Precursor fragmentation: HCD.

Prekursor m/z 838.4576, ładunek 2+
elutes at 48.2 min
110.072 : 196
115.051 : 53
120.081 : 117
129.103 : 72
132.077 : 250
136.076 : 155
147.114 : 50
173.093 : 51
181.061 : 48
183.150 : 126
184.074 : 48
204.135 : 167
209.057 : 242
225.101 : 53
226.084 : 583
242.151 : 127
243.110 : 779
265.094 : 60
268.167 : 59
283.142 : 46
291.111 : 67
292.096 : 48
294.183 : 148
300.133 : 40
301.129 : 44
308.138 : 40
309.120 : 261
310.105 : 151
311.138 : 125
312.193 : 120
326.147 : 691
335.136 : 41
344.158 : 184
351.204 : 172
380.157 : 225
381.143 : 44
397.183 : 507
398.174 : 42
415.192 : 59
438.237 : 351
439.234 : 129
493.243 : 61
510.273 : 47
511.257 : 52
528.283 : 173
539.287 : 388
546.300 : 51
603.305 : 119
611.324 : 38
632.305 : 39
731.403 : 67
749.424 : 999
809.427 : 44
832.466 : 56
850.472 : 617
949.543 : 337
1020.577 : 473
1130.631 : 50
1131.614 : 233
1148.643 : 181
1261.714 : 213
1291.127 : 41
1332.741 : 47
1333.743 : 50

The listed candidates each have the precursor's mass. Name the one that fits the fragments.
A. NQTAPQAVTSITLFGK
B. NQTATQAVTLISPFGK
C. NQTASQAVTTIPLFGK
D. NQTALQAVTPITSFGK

D (NQTALQAVTPITSFGK). Series b and y, matched ions: 8 for A, 8 for B, 8 for C and 15 for D.

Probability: 99%
Interpreted peaks: 147.114 -> y1, 204.135 -> y2, 351.204 -> y3, 438.237 -> y4, 539.287 -> y5, 749.424 -> y7, 850.472 -> y8, 949.543 -> y9, 1020.577 -> y10, 1148.643 -> y11, 1261.714 -> y12, 243.110 -> b2, 344.158 -> b3, 415.192 -> b4, 528.283 -> b5, 129.103 -> y1-H2O, 832.466 -> y8-H2O, 1130.631 -> y11-H2O, 1131.614 -> y11-NH3, 225.101 -> b2-H2O, 226.084 -> b2-NH3, 326.147 -> b3-H2O, 397.183 -> b4-H2O, 398.174 -> b4-NH3, 510.273 -> b5-H2O, 511.257 -> b5-NH3, 809.427 -> b8-NH3, 173.093 -> internal TA, 242.151 -> internal LQ, 294.183 -> internal TPI-H2O, 312.193 -> internal TPI, 120.081 -> immonium F